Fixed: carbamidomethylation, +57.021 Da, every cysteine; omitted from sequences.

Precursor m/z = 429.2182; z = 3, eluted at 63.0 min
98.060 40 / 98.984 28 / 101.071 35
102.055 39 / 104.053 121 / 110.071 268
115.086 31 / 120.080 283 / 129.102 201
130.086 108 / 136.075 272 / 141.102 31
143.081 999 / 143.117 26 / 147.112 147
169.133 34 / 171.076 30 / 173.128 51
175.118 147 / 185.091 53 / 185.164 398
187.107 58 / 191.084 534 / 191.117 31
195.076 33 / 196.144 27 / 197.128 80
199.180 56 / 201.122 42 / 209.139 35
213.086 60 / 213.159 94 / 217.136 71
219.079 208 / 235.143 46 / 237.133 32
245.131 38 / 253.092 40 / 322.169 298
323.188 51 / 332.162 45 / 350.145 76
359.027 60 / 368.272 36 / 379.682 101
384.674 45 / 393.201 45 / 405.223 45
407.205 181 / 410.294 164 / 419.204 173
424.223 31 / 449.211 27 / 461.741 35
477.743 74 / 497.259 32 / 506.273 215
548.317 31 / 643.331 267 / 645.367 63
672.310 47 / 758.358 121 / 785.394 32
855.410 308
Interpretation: SMLVPDHVMTR
Probability correct: 99%
Mods: none; Theoretical neutral mass: 1284.6319 Da; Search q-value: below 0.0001; Protein match: GTP:AMP phosphotransferase AK3, mitochondrial (AK4, A0A671VDT3)
Ion assignments: 175.118 (y(1)+); 407.205 (y(3)+); 506.273 (y(4)+); 643.331 (y(5)+); 322.169 (y(5)++); 758.358 (y(6)+); 379.682 (y(6)++); 855.410 (y(7)+); 477.743 (y(8)++); 219.079 (b(2)+); 332.162 (b(3)+); 419.204 (y(7)-H2O++); 191.084 (a(2)+); 169.133 (VP-CO internal); 185.091 (PD-CO internal); 185.164 (LV-CO internal); 197.128 (VP internal); 209.139 (HV-CO internal); 213.086 (PD internal); 213.159 (LV internal); 217.136 (ML-CO internal); 237.133 (HV internal); 245.131 (ML internal); 253.092 (DH internal); 350.145 (PDH internal); 449.211 (VPDH internal); 104.053 (imm. M); 110.071 (imm. H)

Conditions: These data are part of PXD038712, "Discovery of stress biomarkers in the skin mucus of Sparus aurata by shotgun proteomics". Organism of origin: Sparus aurata. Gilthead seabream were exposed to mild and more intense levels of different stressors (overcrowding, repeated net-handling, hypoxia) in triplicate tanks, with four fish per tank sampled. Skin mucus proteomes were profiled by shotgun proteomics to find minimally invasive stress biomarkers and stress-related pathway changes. The sample: material: skin mucus; treatment: hypoxia. Digestion was done with trypsin. Instrument: Q Exactive.